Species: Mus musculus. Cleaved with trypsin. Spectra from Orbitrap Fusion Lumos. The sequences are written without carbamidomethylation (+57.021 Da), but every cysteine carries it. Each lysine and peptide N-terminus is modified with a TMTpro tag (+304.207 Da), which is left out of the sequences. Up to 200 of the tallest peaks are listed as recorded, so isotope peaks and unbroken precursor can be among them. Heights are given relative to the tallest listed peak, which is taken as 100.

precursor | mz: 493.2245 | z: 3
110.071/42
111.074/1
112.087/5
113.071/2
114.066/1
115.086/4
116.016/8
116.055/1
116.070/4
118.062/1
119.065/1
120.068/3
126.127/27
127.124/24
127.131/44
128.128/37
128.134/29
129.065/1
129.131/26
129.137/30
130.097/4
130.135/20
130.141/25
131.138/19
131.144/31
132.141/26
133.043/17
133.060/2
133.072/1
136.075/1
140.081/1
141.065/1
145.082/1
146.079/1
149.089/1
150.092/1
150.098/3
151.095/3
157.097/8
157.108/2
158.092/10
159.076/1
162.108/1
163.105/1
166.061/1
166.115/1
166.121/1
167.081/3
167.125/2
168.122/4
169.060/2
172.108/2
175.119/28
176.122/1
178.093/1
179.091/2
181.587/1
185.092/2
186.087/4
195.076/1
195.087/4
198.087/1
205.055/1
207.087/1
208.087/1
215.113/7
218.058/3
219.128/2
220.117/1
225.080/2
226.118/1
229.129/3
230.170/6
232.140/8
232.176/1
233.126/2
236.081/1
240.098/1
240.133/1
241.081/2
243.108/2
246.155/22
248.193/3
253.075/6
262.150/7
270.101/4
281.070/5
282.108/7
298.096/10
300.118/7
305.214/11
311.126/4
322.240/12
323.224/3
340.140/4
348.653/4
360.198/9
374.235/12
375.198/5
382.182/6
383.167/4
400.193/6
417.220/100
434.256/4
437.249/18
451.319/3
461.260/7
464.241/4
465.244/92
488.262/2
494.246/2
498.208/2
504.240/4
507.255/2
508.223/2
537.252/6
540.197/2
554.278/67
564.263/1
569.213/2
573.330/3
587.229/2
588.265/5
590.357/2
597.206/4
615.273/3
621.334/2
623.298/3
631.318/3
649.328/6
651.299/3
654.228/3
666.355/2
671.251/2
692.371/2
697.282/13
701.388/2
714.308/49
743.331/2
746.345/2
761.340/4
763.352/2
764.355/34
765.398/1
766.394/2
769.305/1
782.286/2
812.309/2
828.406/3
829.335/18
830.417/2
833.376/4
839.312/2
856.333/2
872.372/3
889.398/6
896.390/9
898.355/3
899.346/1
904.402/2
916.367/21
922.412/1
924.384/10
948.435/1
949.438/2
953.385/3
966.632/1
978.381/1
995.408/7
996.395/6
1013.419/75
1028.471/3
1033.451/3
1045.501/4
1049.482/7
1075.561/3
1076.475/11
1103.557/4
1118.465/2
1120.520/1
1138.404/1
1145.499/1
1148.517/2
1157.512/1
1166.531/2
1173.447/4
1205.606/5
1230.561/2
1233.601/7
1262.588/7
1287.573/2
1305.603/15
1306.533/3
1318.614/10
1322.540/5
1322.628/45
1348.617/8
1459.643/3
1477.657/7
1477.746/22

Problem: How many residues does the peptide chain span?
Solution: Number of residues: 10.

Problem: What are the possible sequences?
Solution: CPSDCHGQGR - 99%

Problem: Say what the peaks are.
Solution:
ion	m/z
y_4	417.22
b_1	465.24
y_9	1013.42
y_5	554.28
y_6	714.31
reporter	127.13
H immonium	110.07
reporter	128.13
b_4	764.36
reporter	131.14
reporter	129.14
reporter	128.13
y_1	175.12
reporter	126.13
reporter	129.13
reporter	132.14
reporter	130.14
reporter	127.12
y_8	916.37
reporter	130.14
reporter	131.14
y_7	829.34
a_1	437.25
C(cam) immonium	133.04
y_6-17	697.28
cleaved tag	305.21
CH internal	298.10
y_1-17	158.09
b_5	924.38
a_5	896.39
y_3	360.20
PS-28 internal	157.10
y_2	232.14
y_9-18	995.41
precursor	1477.66
PSD-18 internal	282.11
PSD internal	300.12
y_2-17	215.11
y_9-17	996.40
y_4-17	400.19
b_3	649.33
y_5-17	537.25
R-17 immonium	112.09
GQ internal	186.09
PSDCH internal	597.21
HG internal	195.09
CH-28 internal	270.10
PS-18 internal	167.08
y_8-18	898.36
b_3-18	631.32
PSDCHG internal	654.23
y_7-17	812.31
GQG internal	243.11
b_7	1118.47
y_1-18	157.11
a_3	621.33
b_4-18	746.35
y_9-18^2	498.21
PS internal	185.09
y_1 isotope	176.12
y_8-17	899.35
H immonium isotope	111.07
Looks chimeric with: ERQEQEEAR/3 at m/z 493.59, with y_2 246.16, y_3 375.20, y_4 504.24, b_2 590.36, y_6 761.34, y_7 889.40, y_8 1045.50, b_7 1233.60